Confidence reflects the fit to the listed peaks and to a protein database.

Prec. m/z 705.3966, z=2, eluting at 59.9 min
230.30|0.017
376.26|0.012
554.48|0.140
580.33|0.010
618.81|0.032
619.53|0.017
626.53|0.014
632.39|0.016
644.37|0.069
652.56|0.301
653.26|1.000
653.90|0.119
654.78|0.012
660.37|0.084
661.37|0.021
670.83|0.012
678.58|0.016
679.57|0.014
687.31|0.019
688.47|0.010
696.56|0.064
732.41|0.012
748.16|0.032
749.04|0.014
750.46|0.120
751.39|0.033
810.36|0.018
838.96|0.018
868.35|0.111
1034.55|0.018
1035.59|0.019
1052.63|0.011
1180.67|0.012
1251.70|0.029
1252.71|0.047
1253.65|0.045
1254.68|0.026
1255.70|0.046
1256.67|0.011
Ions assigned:
ion	m/z
y3	653.26
y5^2	554.48
y4	750.46
b3	660.37
prec-H2O^2	696.56
y4 M+1	751.39
y6^2	618.81
b3 M+1	661.37
b6	1034.55
Peptide call: [Acetyl]-MEK[TMT6plex]PYNK[TMT6plex]
P(correct): 0.99
Next best: none found
Elemental formula: C58[13C]8H106N12[15N]2O17S
Mass error: -0.3 ppm
Cleavages seen: 5 of 6
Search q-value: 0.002
Measured neutral mass: 1408.779 Da
Residues whose order the peaks leave open: Y5-N6

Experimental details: Sample organism: Homo sapiens. Experimental condition: material: GFP-trap pulldown from cultured cells; treatment: GFP-trap pull-down; method: TMT 10plex, high-pH fractionated, SPS-MS3, Proteome Discoverer result file. Proteins were proteolysed with trypsin. The peptide ions were fragmented by CID. Fragment m/z values are accurate only to about 0.5.